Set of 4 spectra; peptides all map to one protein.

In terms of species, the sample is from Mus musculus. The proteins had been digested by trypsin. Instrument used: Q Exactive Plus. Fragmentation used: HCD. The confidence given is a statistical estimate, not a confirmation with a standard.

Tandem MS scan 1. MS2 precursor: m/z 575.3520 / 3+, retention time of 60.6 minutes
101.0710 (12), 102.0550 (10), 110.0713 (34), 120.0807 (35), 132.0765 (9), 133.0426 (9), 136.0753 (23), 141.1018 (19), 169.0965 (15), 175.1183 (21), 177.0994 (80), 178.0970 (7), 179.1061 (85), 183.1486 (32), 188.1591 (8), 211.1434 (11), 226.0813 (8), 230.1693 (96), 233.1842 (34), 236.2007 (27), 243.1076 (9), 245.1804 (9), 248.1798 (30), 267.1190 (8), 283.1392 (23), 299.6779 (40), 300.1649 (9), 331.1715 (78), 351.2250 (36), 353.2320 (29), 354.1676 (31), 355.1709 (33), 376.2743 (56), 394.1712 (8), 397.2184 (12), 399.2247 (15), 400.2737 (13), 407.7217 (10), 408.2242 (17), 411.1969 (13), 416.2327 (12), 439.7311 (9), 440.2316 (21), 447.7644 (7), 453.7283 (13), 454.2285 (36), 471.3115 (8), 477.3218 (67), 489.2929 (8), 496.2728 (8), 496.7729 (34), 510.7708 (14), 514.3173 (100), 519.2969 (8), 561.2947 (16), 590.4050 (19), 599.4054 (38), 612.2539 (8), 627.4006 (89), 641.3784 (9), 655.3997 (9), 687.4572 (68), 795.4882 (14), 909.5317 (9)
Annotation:
y1 376.2743
y2 477.3218
y3 590.4050
y4 687.4572
b2 400.2737
b3 514.3173
b4 627.4006
b6 795.4882
b7 909.5317
a4 599.4054
int. PAN 283.1392
int. PANQ 411.1969
imm. Q 101.0710
cleaved tag 230.1693
Potential peptides:
- [TMT6plex]-GINIPANQPITK[TMT6plex] - 0.99

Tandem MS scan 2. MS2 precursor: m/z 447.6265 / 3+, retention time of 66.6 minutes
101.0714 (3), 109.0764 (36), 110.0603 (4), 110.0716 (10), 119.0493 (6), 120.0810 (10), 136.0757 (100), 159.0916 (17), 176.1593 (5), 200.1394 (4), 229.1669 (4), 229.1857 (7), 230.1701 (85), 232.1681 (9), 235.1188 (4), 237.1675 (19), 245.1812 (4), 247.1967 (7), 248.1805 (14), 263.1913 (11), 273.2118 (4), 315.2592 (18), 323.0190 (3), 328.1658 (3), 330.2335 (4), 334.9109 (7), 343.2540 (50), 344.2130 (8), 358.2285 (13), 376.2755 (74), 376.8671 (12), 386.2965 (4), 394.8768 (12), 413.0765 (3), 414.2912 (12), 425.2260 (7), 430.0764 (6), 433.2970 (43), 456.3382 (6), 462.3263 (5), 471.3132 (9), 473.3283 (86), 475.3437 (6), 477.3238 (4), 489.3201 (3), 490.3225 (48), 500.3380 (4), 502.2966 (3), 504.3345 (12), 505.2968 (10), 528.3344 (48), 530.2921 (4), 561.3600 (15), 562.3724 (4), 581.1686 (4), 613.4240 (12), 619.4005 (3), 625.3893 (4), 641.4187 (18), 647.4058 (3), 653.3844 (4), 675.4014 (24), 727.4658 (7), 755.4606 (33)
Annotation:
y1 376.2755
y2 473.3283
y2++ 237.1675
b1 343.2540
b2 414.2912
b3 471.3132
b4 528.3344
b5 641.4187
b6 755.4606
a1 315.2592
a2 386.2965
a4 500.3380
a5 613.4240
a6 727.4658
cleaved tag 230.1701
Potential peptides:
- [TMT6plex]-LAGGLNLPK[TMT6plex] - 0.99

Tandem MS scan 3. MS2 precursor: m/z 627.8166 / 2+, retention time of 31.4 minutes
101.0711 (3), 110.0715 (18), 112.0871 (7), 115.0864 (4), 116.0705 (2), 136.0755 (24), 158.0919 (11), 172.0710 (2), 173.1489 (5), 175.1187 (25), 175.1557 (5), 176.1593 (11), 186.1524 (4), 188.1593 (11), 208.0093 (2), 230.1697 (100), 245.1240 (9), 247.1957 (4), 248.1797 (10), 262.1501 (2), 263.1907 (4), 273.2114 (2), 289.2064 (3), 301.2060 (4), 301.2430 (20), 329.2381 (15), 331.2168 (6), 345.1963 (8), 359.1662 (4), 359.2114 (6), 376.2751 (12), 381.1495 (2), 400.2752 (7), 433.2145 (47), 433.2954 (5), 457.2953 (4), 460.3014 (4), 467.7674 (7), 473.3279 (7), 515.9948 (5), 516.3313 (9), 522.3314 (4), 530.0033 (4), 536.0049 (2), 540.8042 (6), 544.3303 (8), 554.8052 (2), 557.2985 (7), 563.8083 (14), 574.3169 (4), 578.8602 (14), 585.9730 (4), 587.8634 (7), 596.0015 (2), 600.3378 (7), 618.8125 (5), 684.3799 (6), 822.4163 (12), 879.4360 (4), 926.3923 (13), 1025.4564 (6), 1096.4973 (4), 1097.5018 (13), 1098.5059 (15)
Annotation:
y1 175.1187
y2 262.1501
y4 433.2145
y9 926.3923
b1 329.2381
b2 400.2752
b3 457.2953
b4 544.3303
b6 822.4163
b7 879.4360
y1-NH3 158.0919
y2-NH3 245.1240
y3-NH3 359.1662
a1 301.2430
a4 516.3313
prec-H2O++ 618.8125
imm. R-NH3 112.0871
imm. Y 136.0755
cleaved tag 230.1697
Potential peptides:
- [TMT6plex]-VAGSYDGNSR - 0.99

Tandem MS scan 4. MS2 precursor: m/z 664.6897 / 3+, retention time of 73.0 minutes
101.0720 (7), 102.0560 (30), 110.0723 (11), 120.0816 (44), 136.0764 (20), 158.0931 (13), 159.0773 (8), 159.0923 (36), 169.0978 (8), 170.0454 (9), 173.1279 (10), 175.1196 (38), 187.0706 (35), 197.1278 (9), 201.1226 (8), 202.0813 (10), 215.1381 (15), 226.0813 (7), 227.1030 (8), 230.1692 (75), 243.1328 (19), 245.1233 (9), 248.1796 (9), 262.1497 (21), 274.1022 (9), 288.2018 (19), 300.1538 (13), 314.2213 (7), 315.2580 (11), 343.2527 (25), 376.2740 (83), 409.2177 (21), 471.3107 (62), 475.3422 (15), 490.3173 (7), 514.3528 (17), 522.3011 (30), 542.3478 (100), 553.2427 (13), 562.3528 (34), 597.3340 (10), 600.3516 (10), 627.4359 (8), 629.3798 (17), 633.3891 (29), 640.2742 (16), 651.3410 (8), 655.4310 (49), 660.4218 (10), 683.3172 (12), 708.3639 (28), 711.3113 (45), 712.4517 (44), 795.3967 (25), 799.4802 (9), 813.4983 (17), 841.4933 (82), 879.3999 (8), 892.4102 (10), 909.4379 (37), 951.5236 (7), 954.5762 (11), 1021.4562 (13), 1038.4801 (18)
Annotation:
y1 175.1196
y2 262.1497
y3 409.2177
y4 522.3011
y5 651.3410
y6 708.3639
y7 795.3967
y8 909.4379
y9 1038.4801
b1 343.2527
b2 471.3107
b3 542.3478
b4 655.4310
b5 712.4517
b6 841.4933
b7 954.5762
y1-NH3 158.0931
y2-NH3 245.1233
y8-NH3 892.4102
y9-NH3 1021.4562
a1 315.2580
a3 514.3528
a4 627.4359
a6 813.4983
int. GE-CO 159.0773
int. GE 187.0706
int. NS 202.0813
int. EL-CO 215.1381
int. EL 243.1328
int. SGE 274.1022
int. IGE 300.1538
imm. Q 101.0720
imm. E 102.0560
imm. F 120.0816
cleaved tag 230.1692
Potential peptides:
- [TMT6plex]-LQAIGELENSGELFSR - 0.99

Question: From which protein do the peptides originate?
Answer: Serine-protein kinase ATM (Atm, Q62388).